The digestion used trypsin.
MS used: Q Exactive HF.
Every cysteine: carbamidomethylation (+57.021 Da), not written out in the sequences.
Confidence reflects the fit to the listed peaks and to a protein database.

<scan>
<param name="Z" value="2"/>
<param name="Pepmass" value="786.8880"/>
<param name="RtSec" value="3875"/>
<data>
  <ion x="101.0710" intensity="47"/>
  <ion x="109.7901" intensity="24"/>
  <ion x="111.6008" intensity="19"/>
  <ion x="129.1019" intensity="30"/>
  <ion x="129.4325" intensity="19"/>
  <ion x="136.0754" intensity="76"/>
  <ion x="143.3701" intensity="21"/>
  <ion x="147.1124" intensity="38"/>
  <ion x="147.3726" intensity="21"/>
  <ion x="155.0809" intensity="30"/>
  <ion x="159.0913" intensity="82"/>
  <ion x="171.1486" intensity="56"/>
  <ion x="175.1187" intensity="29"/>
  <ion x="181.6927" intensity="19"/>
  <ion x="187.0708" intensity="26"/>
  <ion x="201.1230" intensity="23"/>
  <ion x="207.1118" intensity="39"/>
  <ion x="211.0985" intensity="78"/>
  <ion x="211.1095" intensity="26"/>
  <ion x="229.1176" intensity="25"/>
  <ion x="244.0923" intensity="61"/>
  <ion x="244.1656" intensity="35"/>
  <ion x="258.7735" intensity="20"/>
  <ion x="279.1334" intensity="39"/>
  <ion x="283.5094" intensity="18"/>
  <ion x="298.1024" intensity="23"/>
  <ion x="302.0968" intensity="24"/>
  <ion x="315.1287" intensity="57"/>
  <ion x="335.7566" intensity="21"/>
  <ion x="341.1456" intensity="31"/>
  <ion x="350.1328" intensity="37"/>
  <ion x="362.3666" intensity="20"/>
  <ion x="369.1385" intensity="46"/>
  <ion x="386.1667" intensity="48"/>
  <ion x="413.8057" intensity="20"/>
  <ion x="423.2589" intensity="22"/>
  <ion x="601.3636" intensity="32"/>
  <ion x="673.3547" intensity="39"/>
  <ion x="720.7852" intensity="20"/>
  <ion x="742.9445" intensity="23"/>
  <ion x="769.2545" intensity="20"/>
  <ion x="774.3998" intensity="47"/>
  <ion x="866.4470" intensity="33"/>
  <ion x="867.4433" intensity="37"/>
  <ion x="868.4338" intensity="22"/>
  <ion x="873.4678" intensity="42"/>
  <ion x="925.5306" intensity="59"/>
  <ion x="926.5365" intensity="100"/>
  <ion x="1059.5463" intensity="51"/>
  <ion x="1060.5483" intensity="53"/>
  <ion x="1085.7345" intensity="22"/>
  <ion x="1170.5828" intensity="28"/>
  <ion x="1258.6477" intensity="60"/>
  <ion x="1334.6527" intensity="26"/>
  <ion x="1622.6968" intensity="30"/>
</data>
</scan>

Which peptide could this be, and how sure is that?
QDAAQWVTSYYIK
Confidence in the match: 99%

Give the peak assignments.
y1+ = 147.1124 | y3+ = 423.2589 | y5+ = 673.3547 | y6+ = 774.3998 | y7+ = 873.4678 | y8+ = 1059.5463 | y10+ = 1258.6477 | b2+ = 244.0923 | b3+ = 315.1287 | b4+ = 386.1667 | y1-H2O+ = 129.1019 | y9-NH3+ = 1170.5828 | b3-NH3+ = 298.1024 | b4-NH3+ = 369.1385 | a1+ = 101.0710 | immonium Y = 136.0754 | immonium W = 159.0913 | y8+ iso1 = 1060.5483

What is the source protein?
Uncharacterized protein LOC116296302 (LOC116296302, A0A6P8I5E5, Actinia tenebrosa), residues 755 to 767.

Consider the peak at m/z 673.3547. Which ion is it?
The identity of the m/z 673.3547 peak is y5+: the last 5 residues (SYYIK), charge 1+.